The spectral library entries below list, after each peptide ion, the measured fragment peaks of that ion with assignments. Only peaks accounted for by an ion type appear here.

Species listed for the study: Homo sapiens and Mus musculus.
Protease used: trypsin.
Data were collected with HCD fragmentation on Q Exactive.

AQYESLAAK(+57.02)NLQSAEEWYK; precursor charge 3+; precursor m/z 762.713
m/z 159.09 intensidad 0.265 imm. W
m/z 173.13 intensidad 0.269 int. SL-CO
m/z 183.08 intensidad 0.510 b2-NH3
m/z 183.11 intensidad 0.153 int. SL-H2O
m/z 200.10 intensidad 1.000 b2
m/z 201.12 intensidad 0.396 int. SL
m/z 310.18 intensidad 0.287 y2
m/z 496.26 intensidad 0.233 y3
m/z 625.31 intensidad 0.413 y4
m/z 726.85 intensidad 0.147 y11^2
m/z 727.35 intensidad 0.171 y11^2 iso1
m/z 754.35 intensidad 0.271 y5
m/z 797.90 intensidad 0.236 y13^2
m/z 825.38 intensidad 0.157 y6
m/z 889.43 intensidad 0.151 y15-NH3^2
m/z 897.96 intensidad 0.337 y15^2
m/z 912.41 intensidad 0.432 y7
m/z 962.47 intensidad 0.245 y16^2
m/z 1023.45 intensidad 0.153 y8-NH3
m/z 1040.46 intensidad 0.232 y8
m/z 1044.01 intensidad 0.397 y17^2
m/z 1044.51 intensidad 0.594 y17^2 iso1
m/z 1099.53 intensidad 0.190 y18-NH3^2
m/z 1116.52 intensidad 0.353 b10-NH3
m/z 1153.55 intensidad 0.170 y9
m/z 1267.60 intensidad 0.271 y10
m/z 1452.69 intensidad 0.156 y11
Probability: 90%